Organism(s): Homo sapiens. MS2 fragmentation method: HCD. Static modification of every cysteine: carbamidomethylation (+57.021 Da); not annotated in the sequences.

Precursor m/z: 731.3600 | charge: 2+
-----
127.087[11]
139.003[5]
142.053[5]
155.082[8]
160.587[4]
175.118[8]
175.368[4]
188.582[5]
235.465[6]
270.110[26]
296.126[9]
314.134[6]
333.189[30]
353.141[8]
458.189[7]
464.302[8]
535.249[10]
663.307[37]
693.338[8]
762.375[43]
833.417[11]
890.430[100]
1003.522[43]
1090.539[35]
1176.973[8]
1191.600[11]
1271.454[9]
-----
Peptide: [Acetyl]-LDTSLGAVQSDTGR
Est. probability: 0.99
PTMs: acetylation on the N-terminus; Explained intensity: 71%; Protein match: Mucosal addressin cell adhesion molecule 1 (MADCAM1, Q13477); Organism: Homo sapiens
Peaks accounted for: 175.118 (y1+); 333.189 (y3+); 535.249 (y5+); 663.307 (y6+); 762.375 (y7+); 833.417 (y8+); 890.430 (y9+); 1003.522 (y10+); 1090.539 (y11+); 1191.600 (y12+)